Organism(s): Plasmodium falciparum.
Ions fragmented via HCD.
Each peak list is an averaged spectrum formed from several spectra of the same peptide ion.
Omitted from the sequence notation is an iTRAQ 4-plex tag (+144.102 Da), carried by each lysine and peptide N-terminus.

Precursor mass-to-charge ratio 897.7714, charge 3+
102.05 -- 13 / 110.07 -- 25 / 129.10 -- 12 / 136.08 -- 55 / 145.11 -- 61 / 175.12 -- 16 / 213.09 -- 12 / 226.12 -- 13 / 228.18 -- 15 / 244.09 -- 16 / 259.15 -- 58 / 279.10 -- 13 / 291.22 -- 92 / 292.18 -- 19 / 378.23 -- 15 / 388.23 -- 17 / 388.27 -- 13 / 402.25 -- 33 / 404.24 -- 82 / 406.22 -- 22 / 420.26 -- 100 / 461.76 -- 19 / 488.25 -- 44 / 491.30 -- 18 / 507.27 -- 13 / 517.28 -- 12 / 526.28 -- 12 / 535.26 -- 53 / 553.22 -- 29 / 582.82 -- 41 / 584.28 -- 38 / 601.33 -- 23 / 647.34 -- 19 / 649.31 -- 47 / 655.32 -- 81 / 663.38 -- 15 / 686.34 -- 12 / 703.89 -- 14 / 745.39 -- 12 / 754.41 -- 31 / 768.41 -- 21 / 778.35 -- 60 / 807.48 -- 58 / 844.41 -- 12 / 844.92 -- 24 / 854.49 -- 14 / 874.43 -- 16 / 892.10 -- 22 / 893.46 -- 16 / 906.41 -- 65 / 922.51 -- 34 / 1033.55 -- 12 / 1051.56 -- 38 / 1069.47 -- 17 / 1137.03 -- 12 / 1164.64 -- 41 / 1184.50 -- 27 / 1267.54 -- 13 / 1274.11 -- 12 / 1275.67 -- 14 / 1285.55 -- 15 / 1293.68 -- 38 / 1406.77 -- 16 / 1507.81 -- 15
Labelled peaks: immonium E 102.05; immonium Y 136.08; whole tag 145.11; int. EN 244.09; b1 259.15; int. YD 279.10; y1 291.22; a2 378.23; int. DK 388.23; y2-H2O 402.25; y4^2+ 404.24; b2 406.22; y2 420.26; y5^2+ 461.76; a3 507.27; y3-H2O 517.28; y6^2+ 526.28; b3 535.26; y7^2+ 582.82; y8^2+ 647.34; b4 649.31; y9^2+ 703.89; y10^2+ 754.41; b5 778.35; y4 807.48; precursor-NH3^3+ 892.10; y12^2+ 893.46; b6 906.41; y5 922.51; y6-H2O 1033.55; y6 1051.56; b7 1069.47; y7 1164.64; b8 1184.50; b9-H2O 1267.54; y8-H2O 1275.67; b9 1285.55; y8 1293.68; y9 1406.77; y10 1507.81
Putative peptide: NFENEQYDTIELEDKDEK
Match probability: 0.99
Chemical formula: C108[13C]9H179N26[15N]3O43
Share of listed intensity explained: 72%
Cleavages seen: 16 of 17